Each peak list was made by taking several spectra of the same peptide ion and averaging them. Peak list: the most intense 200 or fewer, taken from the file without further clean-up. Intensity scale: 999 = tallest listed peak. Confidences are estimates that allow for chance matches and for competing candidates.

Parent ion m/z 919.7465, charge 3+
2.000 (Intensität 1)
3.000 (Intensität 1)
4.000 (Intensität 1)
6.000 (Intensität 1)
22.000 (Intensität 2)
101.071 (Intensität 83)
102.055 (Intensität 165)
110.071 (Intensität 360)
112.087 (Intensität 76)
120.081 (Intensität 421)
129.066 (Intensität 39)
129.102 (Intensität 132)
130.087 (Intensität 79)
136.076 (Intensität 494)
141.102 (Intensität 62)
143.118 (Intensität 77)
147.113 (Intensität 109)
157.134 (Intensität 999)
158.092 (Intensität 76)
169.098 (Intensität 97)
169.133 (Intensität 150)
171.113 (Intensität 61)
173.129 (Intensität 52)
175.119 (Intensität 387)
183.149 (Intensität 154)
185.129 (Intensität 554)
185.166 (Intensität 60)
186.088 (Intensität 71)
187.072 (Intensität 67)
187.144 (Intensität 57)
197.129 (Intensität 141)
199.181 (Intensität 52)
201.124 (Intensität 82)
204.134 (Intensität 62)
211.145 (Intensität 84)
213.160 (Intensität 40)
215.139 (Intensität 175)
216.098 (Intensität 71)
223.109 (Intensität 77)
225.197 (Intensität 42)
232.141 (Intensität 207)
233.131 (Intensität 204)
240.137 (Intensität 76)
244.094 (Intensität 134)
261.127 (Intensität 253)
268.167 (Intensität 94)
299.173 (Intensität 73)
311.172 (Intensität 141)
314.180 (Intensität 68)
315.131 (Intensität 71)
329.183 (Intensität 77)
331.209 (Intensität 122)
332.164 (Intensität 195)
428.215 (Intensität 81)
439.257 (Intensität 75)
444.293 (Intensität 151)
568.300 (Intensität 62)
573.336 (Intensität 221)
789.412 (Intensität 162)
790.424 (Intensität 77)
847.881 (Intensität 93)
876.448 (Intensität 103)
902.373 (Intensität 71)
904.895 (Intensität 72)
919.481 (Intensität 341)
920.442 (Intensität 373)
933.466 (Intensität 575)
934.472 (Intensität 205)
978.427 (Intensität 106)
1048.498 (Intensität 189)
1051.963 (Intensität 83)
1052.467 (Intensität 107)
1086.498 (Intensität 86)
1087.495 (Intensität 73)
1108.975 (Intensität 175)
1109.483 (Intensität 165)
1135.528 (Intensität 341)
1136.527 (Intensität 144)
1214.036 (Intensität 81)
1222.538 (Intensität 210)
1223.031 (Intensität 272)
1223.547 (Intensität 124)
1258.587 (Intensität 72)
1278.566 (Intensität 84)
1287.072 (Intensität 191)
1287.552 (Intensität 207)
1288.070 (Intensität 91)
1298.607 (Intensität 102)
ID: ALEGGINFFDTANSYSDGSSEEIVGR + a sodium ion in place of a proton (+21.982 Da) (site open) (very strong)
Source protein: 1-deoxyxylulose-5-phosphate synthase YajO (yajO, P77735) | Location: 47-72 | Organism: Escherichia coli
Interpreted peaks:
  175.119 y1
  232.141 y2
  331.209 y3
  444.293 y4
  573.336 y5
  789.412 y7
  876.448 y8
  933.466 y9
  1048.498 y10
  1135.528 y11
  1298.607 y12
  904.895 y17^2
  978.427 y18^2
  1051.963 y19^2
  1108.975 y20^2
  1222.538 y23^2
  1287.072 y24^2
  185.129 b2
  314.180 b3
  428.215 b5
  1086.498 b10
  1258.587 b12
  158.092 y1-17
  1214.036 y23-17^2
  1278.566 y24-17^2
  157.134 a2
  143.118 internal GI-28
  171.113 internal GI
  185.166 internal IV-28
  186.088 internal AN
  187.072 internal EG
  213.160 internal IV
  244.094 internal EGG
  102.055 imm(E)
  112.087 imm(R-17)
  120.081 imm(F)
  136.076 imm(Y)
  790.424 y7 13C
  934.472 y9 13C
  1052.467 y19^2 13C
  1087.495 b10 13C
  1109.483 y20^2 13C
  1136.527 y11 13C
  1223.031 y23^2 13C
  1223.547 y23^2 13C2

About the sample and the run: Organism of origin: Escherichia coli. Peptides were fragmented with HCD.